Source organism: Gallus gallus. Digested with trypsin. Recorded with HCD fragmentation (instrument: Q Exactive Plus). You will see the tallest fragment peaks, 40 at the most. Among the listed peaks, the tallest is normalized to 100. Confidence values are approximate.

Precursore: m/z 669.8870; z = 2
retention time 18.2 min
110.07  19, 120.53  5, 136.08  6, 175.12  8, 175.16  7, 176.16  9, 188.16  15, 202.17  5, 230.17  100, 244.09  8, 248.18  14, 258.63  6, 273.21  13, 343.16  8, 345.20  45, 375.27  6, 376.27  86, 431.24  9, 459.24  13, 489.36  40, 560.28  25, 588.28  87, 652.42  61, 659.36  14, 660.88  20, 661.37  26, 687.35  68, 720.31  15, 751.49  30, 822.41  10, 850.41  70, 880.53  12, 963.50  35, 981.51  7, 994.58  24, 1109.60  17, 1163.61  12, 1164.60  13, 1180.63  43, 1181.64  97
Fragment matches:
136.08,imm(Y)
230.17,intact tag
244.09,int NE
343.16,int NEV
345.20,b1
376.27,y1
431.24,a2
459.24,b2
489.36,y2
560.28,a3
588.28,b3
652.42,y3
659.36,a4
660.88,precursor-H2O++
661.37,precursor-NH3++
687.35,b4
751.49,y4
822.41,a5
850.41,b5
880.53,y5
963.50,b6
994.58,y6
Putative peptide: (+229.16)-DNEVYIK(+229.16)
How sure: 0.99
Share of listed intensity explained: 72% | Cleavages seen: 6 of 6 | Source protein: Protein O-glucosyltransferase 2 (KDELC1, E1BSM9) | Residues: 195-201 | Taxon: Gallus gallus | Precursor neutral mass: 1337.759 Da